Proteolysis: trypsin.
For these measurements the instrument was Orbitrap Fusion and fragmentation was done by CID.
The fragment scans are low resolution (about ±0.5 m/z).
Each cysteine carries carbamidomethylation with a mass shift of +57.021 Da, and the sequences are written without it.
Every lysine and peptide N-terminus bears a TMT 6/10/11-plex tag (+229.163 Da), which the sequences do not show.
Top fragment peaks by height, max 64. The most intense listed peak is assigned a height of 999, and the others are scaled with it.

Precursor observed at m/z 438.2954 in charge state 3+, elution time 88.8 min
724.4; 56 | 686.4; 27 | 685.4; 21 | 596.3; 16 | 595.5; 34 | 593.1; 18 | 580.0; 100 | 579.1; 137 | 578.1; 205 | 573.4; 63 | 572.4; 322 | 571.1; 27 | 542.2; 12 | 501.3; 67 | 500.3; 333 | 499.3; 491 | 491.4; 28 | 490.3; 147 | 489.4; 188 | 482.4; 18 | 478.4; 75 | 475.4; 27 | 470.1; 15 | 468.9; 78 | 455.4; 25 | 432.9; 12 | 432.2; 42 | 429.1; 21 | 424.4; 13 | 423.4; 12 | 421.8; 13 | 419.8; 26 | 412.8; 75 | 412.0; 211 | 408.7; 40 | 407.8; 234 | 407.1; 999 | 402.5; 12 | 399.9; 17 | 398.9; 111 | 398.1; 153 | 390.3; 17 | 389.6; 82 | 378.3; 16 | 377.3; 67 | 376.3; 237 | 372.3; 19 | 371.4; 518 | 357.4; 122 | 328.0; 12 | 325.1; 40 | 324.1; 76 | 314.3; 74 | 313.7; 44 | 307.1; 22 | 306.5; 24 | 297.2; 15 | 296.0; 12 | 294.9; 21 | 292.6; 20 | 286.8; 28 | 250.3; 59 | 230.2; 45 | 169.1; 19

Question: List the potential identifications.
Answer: LRLEPVK (90%)

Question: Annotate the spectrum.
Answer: b(4)^2 371.4 | y(1) 376.3 | y(1) 13C 377.3 | y(5)^2 407.8 | b(5)^2 419.8 | y(2) 475.4 | b(2) 499.3 | y(3) 572.4 | y(3) 13C 573.4

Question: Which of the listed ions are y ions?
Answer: y1, y2, y3 and y5.

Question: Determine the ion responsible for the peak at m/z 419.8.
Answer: The identity of the m/z 419.8 peak is b(5)^2: the first 5 residues (LRLEP), charge 2+.

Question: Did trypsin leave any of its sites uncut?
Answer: The count is 1, after R2.